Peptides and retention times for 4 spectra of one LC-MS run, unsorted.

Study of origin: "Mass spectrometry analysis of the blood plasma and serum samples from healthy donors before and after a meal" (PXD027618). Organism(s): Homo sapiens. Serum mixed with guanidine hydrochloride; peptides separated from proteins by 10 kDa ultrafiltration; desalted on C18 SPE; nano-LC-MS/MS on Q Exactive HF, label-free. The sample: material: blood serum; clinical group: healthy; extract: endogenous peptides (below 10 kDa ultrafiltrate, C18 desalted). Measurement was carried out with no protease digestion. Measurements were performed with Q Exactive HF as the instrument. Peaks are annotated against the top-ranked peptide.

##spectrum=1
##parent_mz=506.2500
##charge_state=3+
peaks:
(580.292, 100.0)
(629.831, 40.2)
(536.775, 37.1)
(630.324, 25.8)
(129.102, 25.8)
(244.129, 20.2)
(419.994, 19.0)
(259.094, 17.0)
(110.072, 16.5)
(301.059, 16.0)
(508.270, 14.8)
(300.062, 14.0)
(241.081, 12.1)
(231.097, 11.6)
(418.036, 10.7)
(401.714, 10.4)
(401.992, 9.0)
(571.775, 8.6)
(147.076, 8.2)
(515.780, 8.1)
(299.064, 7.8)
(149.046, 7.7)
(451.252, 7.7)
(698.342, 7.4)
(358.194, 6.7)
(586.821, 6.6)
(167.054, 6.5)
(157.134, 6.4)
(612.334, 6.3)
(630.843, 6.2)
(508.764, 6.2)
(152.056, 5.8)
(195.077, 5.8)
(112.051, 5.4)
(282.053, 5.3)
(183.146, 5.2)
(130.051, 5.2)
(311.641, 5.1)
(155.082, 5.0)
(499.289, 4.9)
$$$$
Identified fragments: 358.194 (y6++), 401.714 (y7++ +S), 451.252 (y8++ +V), 508.270 (y9++ +N), 536.775 (y10++ +G), 580.292 (y11++ +S), 629.831 (y12++ +V), 259.094 (b2 +EE), 130.051 (y1-H2O), 571.775 (y11-NH3++), 241.081 (b2-H2O), 231.097 (a2), 155.082 (int PG), 244.129 (int VSG), 508.764 (y9++ 13C), 630.324 (y12++ 13C)
Assignment: EEVSGNVSPGTRRE
Confidence: 99%
Recorded at 14.9 min

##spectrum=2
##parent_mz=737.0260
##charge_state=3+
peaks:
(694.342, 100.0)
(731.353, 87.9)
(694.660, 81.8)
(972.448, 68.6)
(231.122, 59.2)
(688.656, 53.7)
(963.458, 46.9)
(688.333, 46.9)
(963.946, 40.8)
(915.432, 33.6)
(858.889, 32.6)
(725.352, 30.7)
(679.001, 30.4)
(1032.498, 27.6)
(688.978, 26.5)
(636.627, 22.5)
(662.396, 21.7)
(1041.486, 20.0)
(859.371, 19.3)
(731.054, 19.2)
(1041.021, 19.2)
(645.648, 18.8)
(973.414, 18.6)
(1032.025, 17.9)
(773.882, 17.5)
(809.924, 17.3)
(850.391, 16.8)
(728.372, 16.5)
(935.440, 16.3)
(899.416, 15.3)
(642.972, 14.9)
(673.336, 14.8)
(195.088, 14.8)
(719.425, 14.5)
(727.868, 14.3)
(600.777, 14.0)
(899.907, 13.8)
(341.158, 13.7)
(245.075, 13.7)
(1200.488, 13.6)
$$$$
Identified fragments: 341.158 (y3 +GHQ), 1200.488 (y10), 600.777 (y10++), 858.889 (y15++), 915.432 (y16++ +L), 972.448 (y17++ +N), 1041.021 (y18++ +H), 773.882 (b13++), 963.458 (b17++), 1032.025 (b18++ +H), 850.391 (y15-NH3++), 963.946 (y17-NH3++), 1032.498 (y18-NH3++), 731.353 (precursor-NH3+++)
Assignment: KHNLGHGHKHERDQGHGHQ
Confidence: 99%
Recorded at 10.3 min

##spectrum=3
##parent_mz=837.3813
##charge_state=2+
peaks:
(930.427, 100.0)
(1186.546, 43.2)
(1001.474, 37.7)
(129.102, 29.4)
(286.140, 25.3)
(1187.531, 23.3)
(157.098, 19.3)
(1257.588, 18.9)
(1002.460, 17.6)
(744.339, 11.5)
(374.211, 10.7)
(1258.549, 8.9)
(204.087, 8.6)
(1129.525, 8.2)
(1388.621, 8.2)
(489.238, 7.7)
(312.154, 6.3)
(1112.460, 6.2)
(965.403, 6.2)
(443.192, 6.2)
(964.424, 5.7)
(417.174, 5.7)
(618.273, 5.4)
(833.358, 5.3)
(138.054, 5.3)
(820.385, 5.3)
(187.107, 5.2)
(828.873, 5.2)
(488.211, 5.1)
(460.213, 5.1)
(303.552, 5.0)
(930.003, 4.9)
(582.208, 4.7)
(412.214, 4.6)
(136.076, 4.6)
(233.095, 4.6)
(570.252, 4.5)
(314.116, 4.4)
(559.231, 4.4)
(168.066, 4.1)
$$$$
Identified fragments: 374.211 (y3 +RAQ), 489.238 (y4 +D), 618.273 (y5 +E), 833.358 (y7 +SQ), 930.427 (y8 +P), 1001.474 (y9 +A), 1129.525 (y10 +Q), 1186.546 (y11 +G), 1257.588 (y12 +A), 1388.621 (y13 +M), 157.098 (b2 +GV), 286.140 (b3 +E), 417.174 (b4 +M), 488.211 (b5 +A), 744.339 (b8 +GQA), 1112.460 (y10-NH3), 129.102 (a2), 828.873 (precursor-NH3++), 1187.531 (y11 13C)
Assignment: GVEMAGQAPSQEDRAQ
Confidence: 99%
Recorded at 19.2 min

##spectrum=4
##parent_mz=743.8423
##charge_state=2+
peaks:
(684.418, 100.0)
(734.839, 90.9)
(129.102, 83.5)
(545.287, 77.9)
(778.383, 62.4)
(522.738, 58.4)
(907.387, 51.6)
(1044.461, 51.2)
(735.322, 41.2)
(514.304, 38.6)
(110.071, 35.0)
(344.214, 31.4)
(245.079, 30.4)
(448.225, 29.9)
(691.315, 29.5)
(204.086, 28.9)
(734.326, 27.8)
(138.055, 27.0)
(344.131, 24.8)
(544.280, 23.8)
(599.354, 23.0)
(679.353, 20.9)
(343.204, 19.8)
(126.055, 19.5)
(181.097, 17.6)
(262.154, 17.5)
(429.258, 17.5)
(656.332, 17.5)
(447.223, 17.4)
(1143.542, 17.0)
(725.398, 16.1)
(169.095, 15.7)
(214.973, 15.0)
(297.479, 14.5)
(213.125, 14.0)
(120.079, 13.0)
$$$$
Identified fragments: 262.154 (y2 +RS), 691.315 (y7), 778.383 (y8 +S), 907.387 (y9 +E), 1044.461 (y10 +H), 522.738 (y10++), 1143.542 (y11 +V), 245.079 (b2 +ED), 344.131 (b3 +V), 734.839 (precursor-H2O++), 735.322 (precursor-NH3++), 110.071 (H immonium)
Assignment: EDVVHESGSLGDRS
Confidence: 99%
Recorded at 19.7 min